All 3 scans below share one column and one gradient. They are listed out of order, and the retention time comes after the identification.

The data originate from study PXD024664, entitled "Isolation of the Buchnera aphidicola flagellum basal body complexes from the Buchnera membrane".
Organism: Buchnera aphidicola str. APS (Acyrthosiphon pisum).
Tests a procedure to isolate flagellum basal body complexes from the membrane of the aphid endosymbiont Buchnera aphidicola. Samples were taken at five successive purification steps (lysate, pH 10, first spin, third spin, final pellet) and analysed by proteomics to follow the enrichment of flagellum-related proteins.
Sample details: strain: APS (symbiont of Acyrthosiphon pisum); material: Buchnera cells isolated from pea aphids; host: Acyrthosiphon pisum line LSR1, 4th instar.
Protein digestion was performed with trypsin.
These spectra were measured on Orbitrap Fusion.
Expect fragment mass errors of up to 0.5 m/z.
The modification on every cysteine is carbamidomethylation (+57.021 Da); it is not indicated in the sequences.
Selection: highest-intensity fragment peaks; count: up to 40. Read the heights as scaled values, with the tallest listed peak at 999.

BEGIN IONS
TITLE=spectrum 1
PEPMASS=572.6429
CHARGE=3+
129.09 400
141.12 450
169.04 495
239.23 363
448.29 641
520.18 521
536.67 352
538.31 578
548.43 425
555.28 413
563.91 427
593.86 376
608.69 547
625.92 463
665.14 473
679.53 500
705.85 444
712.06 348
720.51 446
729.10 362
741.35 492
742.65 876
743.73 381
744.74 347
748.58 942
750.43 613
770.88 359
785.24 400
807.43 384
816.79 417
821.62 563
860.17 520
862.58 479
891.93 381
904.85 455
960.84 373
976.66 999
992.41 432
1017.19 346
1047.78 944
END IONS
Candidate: THLVSPIM[Oxidation]AAAAAVYGK, 0.99
Identified fragments:
* 608.69 = y6
* 679.53 = y7
* 750.43 = y8
* 821.62 = y9
* 239.23 = b2
* 538.31 = b5
* 748.58 = b7
* 555.28 = b11^2+
* 625.92 = b13^2+
* 448.29 = b8^2+ or y4-H2O
RT: 35.9 min

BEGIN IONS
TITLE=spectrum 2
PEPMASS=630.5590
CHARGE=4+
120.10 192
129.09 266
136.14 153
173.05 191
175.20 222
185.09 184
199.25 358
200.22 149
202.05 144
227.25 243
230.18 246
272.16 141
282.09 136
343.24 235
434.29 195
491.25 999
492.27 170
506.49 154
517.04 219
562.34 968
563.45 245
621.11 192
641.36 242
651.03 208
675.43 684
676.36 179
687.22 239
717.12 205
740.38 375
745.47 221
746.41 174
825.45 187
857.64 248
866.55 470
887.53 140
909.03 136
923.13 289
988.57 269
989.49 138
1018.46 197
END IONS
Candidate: GSHTGSNVFMKPASDGTGIIAGGAMR, 0.99
Identified fragments:
* 175.20 = y1
* 434.29 = y4
* 491.25 = y5
* 562.34 = y6
* 675.43 = y7
* 282.09 = b3
* 641.36 = b7
* 740.38 = b8
* 887.53 = b9
* 1018.46 = b10
* 506.49 = b15^3+
* 866.55 = b18^2+
* 923.13 = b19^2+
* 857.64 = b18-H2O^2+
* 120.10 = imm(F)
* 492.27 = y5 13C
* 563.45 = y6 13C
* 676.36 = y7 13C
RT: 28.4 min

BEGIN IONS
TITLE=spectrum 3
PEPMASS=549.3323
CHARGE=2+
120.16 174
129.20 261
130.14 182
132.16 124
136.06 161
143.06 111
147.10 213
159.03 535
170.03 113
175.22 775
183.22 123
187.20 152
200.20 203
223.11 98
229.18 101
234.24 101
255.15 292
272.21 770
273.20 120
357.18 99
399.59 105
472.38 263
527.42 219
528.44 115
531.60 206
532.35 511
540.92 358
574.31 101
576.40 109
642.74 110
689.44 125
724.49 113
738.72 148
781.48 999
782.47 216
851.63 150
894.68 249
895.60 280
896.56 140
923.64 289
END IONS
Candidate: WIGIRPTVR, 0.98
Identified fragments:
* 175.22 = y1
* 472.38 = y4
* 357.18 = b3
* 923.64 = b8
* 724.49 = y6-NH3
* 894.68 = y8-NH3
* 272.21 = a2
RT: 24.1 min